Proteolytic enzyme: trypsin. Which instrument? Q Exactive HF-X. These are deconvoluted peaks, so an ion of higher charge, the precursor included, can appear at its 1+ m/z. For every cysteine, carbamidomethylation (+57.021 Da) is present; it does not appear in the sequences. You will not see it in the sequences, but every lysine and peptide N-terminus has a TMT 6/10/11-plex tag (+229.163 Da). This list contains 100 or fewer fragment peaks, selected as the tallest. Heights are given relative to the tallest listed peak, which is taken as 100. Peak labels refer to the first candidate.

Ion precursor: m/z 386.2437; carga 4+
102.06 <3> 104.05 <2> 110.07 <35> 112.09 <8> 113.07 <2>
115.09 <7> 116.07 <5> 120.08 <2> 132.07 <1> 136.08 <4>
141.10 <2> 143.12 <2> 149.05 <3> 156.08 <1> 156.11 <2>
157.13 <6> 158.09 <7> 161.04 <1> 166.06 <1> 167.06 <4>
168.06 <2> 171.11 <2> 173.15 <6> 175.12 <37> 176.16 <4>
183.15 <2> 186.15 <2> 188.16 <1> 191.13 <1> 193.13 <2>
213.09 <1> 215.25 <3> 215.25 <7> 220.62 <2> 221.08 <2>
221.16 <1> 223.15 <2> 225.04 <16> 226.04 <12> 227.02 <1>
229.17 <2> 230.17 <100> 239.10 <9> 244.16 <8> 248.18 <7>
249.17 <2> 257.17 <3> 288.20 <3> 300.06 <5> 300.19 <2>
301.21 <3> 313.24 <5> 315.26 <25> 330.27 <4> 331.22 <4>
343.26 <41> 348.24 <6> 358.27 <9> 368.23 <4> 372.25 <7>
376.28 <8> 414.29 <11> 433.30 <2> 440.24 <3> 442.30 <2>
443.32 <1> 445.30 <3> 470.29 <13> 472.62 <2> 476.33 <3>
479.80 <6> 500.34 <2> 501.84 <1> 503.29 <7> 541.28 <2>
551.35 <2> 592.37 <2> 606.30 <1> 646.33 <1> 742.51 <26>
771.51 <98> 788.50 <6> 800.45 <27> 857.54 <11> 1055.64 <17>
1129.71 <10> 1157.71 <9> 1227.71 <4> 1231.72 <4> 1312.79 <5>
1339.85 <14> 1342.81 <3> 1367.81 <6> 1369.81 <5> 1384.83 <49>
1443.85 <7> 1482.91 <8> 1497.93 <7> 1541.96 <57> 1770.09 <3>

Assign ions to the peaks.
immonium R-NH3: 112.09
y1-NH3: 158.09
y1: 175.12
y3^2+: 193.13
intact tag: 230.17
b2^2+: 244.16
y2: 288.20
b1: 331.22
y3-NH3: 368.23
b2-NH3: 470.29
y6^2+: 479.80
y4: 742.51
b5: 800.45
y5: 857.54
y7: 1055.64
a6: 1129.71
b6: 1157.71
precursor: 1541.96

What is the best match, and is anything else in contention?
TRPTDKPLR, very strong, 99%

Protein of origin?
Elongation factor 1-alpha 1 (EEF1A1, P68104), residues 239 to 247 (other genes whose proteins hold it: 2).

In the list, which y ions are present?
y1, y2, y3, y4, y5, y6 and y7.

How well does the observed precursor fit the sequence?
Compared with the calculated m/z (386.2437), the error amounts to +0.1 ppm.